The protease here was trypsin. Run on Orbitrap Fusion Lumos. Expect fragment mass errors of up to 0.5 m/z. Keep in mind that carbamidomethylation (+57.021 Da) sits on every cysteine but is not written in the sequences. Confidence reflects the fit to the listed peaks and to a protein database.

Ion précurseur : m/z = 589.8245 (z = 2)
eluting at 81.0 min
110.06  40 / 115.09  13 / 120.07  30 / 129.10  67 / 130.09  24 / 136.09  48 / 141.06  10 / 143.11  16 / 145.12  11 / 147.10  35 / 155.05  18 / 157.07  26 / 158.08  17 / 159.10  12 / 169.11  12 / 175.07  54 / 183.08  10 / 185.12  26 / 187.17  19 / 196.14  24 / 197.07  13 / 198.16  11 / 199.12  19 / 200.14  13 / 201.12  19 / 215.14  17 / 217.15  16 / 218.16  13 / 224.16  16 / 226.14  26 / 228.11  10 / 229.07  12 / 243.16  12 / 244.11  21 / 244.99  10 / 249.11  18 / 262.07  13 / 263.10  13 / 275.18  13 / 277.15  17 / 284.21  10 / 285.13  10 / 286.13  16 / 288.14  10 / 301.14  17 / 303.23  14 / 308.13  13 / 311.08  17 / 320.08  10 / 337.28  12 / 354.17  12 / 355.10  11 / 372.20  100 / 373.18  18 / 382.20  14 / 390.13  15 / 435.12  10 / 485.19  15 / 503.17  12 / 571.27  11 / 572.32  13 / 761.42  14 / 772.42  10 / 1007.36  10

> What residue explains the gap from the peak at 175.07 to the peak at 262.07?
Taking the difference yields 87.00, in agreement with serine (S), residue mass 87.03.

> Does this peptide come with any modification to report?
No reportable modification.

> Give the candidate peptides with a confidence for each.
SSSGVYLLPGAK
P(correct): 99%

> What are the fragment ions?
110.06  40 ? / 115.09  13 ? / 120.07  30 ? / 129.10  67 y1-18 / 130.09  24 ? / 136.09  48 Y immonium / 141.06  10 ? / 143.11  16 ? / 145.12  11 ? / 147.10  35 y1 or a2 / 155.05  18 ? / 157.07  26 b2-18 / 158.08  17 ? / 159.10  12 ? / 169.11  12 ? / 175.07  54 b2 / 183.08  10 ? / 185.12  26 ? / 187.17  19 ? / 196.14  24 ? / 197.07  13 ? / 198.16  11 ? / 199.12  19 ? / 200.14  13 ? / 201.12  19 y2-17 / 215.14  17 ? / 217.15  16 ? / 218.16  13 ? / 224.16  16 ? / 226.14  26 ? / 228.11  10 ? / 229.07  12 ? / 243.16  12 ? / 244.11  21 b3-18 / 244.99  10 ? / 249.11  18 ? / 262.07  13 b3 / 263.10  13 ? / 275.18  13 y3 / 277.15  17 ? / 284.21  10 ? / 285.13  10 ? / 286.13  16 ? / 288.14  10 ? / 301.14  17 b4-18 / 303.23  14 ? / 308.13  13 ? / 311.08  17 ? / 320.08  10 ? / 337.28  12 ? / 354.17  12 y4-18 / 355.10  11 ? / 372.20  100 y4 / 373.18  18 y4 isotope / 382.20  14 ? / 390.13  15 a5 / 435.12  10 ? / 485.19  15 y5 / 503.17  12 ? / 571.27  11 ? / 572.32  13 ? / 761.42  14 y7 / 772.42  10 ? / 1007.36  10 ?

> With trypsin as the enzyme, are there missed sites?
No site was missed.

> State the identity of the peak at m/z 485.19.
For m/z 485.19, the assignment is y5: the last 5 residues (LPGAK), charge 1+.

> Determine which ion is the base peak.
m/z 372.20 is due to y4, that is, the last 4 residues (PGAK), charge 1+.

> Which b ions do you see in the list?
b2 and b3.